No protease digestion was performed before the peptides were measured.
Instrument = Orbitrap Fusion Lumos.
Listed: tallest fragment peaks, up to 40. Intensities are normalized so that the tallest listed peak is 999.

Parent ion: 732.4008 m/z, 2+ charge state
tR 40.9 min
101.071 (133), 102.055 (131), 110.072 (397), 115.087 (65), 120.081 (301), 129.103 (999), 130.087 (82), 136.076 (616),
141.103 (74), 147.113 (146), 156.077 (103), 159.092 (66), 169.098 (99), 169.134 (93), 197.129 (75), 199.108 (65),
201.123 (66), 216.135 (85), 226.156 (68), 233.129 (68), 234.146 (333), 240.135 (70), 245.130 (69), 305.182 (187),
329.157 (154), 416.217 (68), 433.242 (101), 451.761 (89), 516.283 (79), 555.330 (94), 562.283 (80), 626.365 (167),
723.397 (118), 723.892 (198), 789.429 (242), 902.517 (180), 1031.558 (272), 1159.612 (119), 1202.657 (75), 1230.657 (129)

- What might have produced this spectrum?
  RGDLIAYLEQASK
How sure: good
Alternative assignments: none

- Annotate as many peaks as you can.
  129.103 -> y1-H2O+ | 136.076 -> Imm-Y | 234.146 -> y2+ | 1031.558 -> b9+ | 789.429 -> b7+ | 723.892 -> p-NH3++ | 305.182 -> y3+ | 902.517 -> b8+ | 626.365 -> b6+ | 329.157 -> b3+ | 147.113 -> y1+ | 101.071 -> Imm-Q | 102.055 -> Imm-E | 1230.657 -> b11+ | 1159.612 -> b10+ | 723.397 -> p-H2O++ | 433.242 -> y4+ | 555.330 -> b5+ | 451.761 -> b8++ | 216.135 -> y2-H2O+ | 130.087 -> y1-NH3+ | 562.283 -> y5+ | 516.283 -> b9++ | 1202.657 -> a11+ | 416.217 -> y4-NH3+

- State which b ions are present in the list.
  b3, b5, b6, b7, b8, b9, b10 and b11.

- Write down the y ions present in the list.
  y1, y2, y3, y4 and y5.